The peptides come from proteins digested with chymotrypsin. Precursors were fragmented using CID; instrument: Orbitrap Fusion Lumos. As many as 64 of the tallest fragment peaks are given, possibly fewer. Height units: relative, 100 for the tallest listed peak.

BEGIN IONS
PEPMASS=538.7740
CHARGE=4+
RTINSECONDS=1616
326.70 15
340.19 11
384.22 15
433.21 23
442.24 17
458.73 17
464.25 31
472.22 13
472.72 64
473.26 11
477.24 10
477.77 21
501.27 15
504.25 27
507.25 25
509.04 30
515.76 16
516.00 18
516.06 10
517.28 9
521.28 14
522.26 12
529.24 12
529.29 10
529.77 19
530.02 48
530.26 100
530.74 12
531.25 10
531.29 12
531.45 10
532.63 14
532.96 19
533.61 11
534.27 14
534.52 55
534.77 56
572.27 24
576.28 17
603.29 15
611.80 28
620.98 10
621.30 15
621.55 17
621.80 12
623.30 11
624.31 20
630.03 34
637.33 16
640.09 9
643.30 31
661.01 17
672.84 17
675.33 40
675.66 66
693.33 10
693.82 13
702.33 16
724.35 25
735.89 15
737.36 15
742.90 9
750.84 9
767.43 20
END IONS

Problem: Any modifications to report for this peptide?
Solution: Affirmative: deamidation on N12.

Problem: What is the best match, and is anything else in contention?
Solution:
1. KYHLHEVDEAYN[Deamidated]KIKTY (prob. 98%)

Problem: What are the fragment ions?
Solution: 326.70: y5^2; 340.19: b5^2; 384.22: y6^2; 501.27: y8^2; 534.27: precursor-18^4; 534.52: precursor-17^4; 534.77: precursor-17^4 iso1; 576.28: b9^2; 603.29: b10-17^2; 611.80: b10^2; 620.98: y15^3; 623.30: y10^2; 672.84: y11^2; 675.33: y16^3; 675.66: y16^3 iso1; 693.33: b11^2; 737.36: y12^2; 750.84: b12^2; 767.43: y6

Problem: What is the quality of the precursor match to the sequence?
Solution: theoretical_mz=538.7732; error=+1.5 ppm.

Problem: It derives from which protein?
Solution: Fe-assimilating protein 1 (h43, Q9LD42), residues 135 to 151.